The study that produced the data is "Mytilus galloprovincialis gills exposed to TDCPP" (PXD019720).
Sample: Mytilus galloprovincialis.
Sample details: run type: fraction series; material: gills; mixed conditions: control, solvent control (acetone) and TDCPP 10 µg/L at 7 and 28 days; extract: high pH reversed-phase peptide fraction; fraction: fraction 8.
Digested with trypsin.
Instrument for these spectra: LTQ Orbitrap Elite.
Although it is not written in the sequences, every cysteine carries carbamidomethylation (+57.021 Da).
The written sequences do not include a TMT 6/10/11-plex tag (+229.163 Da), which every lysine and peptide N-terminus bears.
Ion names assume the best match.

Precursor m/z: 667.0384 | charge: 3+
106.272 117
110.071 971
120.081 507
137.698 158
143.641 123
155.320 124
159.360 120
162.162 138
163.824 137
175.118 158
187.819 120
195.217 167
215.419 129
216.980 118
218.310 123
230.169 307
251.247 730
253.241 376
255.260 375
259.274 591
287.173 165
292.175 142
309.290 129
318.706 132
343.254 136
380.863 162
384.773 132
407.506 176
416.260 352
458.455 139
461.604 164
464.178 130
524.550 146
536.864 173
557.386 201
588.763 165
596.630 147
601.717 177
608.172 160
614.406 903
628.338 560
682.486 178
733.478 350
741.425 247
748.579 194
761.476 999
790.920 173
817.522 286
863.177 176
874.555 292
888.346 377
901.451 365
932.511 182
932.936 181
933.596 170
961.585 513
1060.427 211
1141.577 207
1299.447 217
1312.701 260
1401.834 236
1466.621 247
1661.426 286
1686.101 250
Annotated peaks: imm. H = 110.071, imm. F = 120.081, y1 = 175.118, tag ion = 230.169, b1 = 343.254, y3 = 416.260, b3 = 557.386, b4 = 614.406, y5 = 628.338, a5 = 733.478, y6 = 741.425, b5 = 761.476, b6 = 874.555, y7 = 901.451, a7 = 933.596, b7 = 961.585
Candidate: LTLGFLSHCLPDLQR (confident)
PTMs: only the fixed ones | Measured neutral mass: 1998.093 Da | Order not shown by the fragments: T2-L3, P11-D12, L13-Q14